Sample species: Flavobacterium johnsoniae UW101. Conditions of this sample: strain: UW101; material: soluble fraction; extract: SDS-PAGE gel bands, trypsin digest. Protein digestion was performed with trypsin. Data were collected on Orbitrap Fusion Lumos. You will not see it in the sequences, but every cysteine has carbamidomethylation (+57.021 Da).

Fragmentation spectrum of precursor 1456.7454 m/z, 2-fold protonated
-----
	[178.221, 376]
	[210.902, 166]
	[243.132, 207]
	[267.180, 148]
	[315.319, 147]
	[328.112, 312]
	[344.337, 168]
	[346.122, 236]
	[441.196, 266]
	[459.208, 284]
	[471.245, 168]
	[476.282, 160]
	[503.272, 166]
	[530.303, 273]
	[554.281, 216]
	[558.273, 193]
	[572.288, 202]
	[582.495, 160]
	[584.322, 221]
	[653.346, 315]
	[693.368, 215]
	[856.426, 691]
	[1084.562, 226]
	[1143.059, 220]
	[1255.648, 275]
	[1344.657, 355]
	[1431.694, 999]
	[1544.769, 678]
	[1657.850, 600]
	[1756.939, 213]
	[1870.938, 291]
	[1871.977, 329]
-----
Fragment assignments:
| m/z | ion |
|---|---|
| 1431.694 | y_11 |
| 856.426 | y_6 |
| 1544.769 | y_12 |
| 1657.850 | y_13 |
| 1344.657 | y_10 |
| 653.346 | b_6-H2O |
| 328.112 | b_3-H2O |
| 1870.938 | y_15 |
| 459.208 | b_4 |
| 1255.648 | b_11 |
| 530.303 | y_4 |
| 441.196 | b_4-H2O |
| 346.122 | b_3 |
| 554.281 | b_5-H2O |
| 693.368 | y_5 |
| 1756.939 | y_14 |
| 243.132 | internal-EL |
| 572.288 | b_5 |
| 471.245 | internal-LVEE |
Matches:
  ESELLVEELNVLLSNFQVYYQNLR [probable, 90%]
PTMs: none | Chemical formula: C132H206N32O42 | Theoretical neutral mass: 2911.4967 Da | Intensity explained: 72% | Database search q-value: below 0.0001 | Source protein: Ferritin, Dps family protein (Fjoh_4766, A5FAK1) | Protein positions: 12-35 | Neutral mass: 2911.476 Da | Residues the ladder does not order: E1-E3, V6-L9, N15-V18, Q21-R24